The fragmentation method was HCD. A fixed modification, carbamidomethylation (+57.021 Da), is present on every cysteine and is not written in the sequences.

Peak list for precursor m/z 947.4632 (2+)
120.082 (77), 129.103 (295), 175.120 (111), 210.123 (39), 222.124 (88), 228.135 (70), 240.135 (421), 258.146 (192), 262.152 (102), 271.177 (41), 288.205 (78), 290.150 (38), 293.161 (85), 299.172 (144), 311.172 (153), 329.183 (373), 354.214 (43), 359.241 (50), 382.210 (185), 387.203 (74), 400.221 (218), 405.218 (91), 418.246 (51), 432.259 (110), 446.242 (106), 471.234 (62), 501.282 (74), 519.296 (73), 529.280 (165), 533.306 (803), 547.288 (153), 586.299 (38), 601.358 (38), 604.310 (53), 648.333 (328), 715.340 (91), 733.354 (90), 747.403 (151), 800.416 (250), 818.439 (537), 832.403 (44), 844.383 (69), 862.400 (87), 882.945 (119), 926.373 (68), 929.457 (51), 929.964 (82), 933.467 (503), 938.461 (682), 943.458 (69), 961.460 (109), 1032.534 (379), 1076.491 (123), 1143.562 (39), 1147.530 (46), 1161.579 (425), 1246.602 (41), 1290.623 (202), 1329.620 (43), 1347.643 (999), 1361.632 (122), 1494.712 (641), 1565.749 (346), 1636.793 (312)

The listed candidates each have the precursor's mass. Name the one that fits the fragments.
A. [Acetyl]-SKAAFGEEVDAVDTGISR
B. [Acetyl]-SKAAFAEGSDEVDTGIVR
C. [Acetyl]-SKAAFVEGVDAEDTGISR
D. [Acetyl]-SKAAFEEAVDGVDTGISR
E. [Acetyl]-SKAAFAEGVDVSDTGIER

A
The counts of b and y ions that match are 28 for A, 10 for B, 16 for C, 18 for D and 10 for E.

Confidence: 0.99
Fragment annotation: imm. F (120.08), y1 (175.12), b2-H2O (240.14), b2 (258.15), y2 (262.15), internal KAA (271.18), internal AAF (290.15), b3-H2O (311.17), b3 (329.18), b4-H2O (382.21), b4 (400.22), internal KAAF (418.25), y4 (432.26), a5 (519.30), b5-H2O (529.28), y5 (533.31), b5 (547.29), b6-H2O (586.30), b6 (604.31), y6 (648.33), b7-H2O (715.34), b7 (733.35), y7 (747.40), y8 (818.44), b8-H2O (844.38), b8 (862.40), y17(2+) (882.95), y9 (933.47), precursor-H2O(2+) (938.46), b9-H2O (943.46), b9 (961.46), y10 (1032.53), b10 (1076.49), y11-H2O (1143.56), b11 (1147.53), y11 (1161.58), b12 (1246.60), y12 (1290.62), y13 (1347.64), b13 (1361.63), y14 (1494.71), y15 (1565.75), y16 (1636.79)